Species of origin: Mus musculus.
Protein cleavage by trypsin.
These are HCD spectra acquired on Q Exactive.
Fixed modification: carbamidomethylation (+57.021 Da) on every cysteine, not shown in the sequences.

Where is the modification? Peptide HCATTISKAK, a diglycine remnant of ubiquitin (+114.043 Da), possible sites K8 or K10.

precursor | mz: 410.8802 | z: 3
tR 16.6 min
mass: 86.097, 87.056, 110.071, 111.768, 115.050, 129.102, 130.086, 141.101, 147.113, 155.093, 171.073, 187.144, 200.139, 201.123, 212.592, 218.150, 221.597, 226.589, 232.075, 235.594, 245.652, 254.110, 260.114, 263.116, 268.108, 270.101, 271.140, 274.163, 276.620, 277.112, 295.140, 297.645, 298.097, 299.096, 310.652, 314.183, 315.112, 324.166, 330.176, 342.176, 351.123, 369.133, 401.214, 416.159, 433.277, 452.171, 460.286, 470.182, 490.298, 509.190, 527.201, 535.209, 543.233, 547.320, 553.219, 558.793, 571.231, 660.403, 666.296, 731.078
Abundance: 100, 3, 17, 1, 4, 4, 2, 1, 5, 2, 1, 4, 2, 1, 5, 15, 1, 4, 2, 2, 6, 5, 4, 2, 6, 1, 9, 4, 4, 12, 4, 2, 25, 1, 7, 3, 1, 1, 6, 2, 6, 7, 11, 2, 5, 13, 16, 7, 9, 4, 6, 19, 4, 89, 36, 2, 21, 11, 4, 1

It is K8, and not K10, that fits y1 at 147.113 and y2 at 218.150. The peptide is HCATTISK[GG]AK; the site is K8.

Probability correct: 99%
Peak assignments: 86.097 (L/I immonium), 110.071 (H immonium), 129.102 (y1-H2O), 130.086 (y1-NH3), 147.113 (y1), 200.139 (y2-H2O), 201.123 (y2-NH3), 218.150 (y2), 226.589 (b4-H2O^2+), 232.075 (int. CA), 235.594 (b4^2+), 270.101 (a2), 274.163 (y4^2+), 277.112 (b5-H2O^2+), 298.097 (b2), 314.183 (int. K[GG]A), 330.176 (int. SK[GG]), 351.123 (b3-H2O), 369.133 (b3), 401.214 (int. SK[GG]A), 452.171 (b4-H2O), 460.286 (y3), 470.182 (b4), 543.233 (a5), 547.320 (y4), 553.219 (b5-H2O), 571.231 (b5), 660.403 (y5), 666.296 (b6-H2O)